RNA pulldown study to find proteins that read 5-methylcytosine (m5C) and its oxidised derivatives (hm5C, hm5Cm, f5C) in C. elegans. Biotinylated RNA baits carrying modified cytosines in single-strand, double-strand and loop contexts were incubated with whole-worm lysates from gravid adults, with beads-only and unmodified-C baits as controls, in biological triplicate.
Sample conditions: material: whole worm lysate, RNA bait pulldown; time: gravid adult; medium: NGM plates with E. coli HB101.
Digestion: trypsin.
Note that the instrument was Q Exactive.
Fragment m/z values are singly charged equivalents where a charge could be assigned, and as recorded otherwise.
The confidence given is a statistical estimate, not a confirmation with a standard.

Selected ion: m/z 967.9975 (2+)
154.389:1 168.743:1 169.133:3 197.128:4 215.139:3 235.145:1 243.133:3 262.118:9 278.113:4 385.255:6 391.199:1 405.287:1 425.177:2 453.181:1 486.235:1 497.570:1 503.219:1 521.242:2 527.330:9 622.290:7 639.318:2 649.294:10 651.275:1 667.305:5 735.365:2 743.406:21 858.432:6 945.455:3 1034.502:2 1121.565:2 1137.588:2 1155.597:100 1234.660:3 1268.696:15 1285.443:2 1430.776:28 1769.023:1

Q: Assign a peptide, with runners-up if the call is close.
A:
#1 ELFNYLPLSN[Deamidated]TDAAPIR - 99%

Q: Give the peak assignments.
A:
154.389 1 unassigned
168.743 1 unassigned
169.133 3 unassigned
197.128 4 unassigned
215.139 3 a2
235.145 1 unassigned
243.133 3 b2
262.118 9 int. FN
278.113 4 int. NY
385.255 6 y3
391.199 1 int. NYL
405.287 1 unassigned
425.177 2 unassigned
453.181 1 unassigned
486.235 1 b4-H2O
497.570 1 unassigned
503.219 1 unassigned
521.242 2 unassigned
527.330 9 y5
622.290 7 unassigned
639.318 2 unassigned
649.294 10 b5-H2O
651.275 1 unassigned
667.305 5 b5
735.365 2 unassigned
743.406 21 y7
858.432 6 y8
945.455 3 y9
1034.502 2 unassigned
1121.565 2 unassigned
1137.588 2 y11-H2O
1155.597 100 y11
1234.660 3 unassigned
1268.696 15 y12
1285.443 2 unassigned
1430.776 28 unassigned
1769.023 1 unassigned

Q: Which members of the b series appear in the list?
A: b2 and b5.

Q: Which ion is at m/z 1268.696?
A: For m/z 1268.696, the assignment is y12: the last 12 residues (LPLSNTDAAPIR), charge 1+.

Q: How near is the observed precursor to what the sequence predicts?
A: A theoretical m/z of 967.9965 puts the error at +1.0 ppm.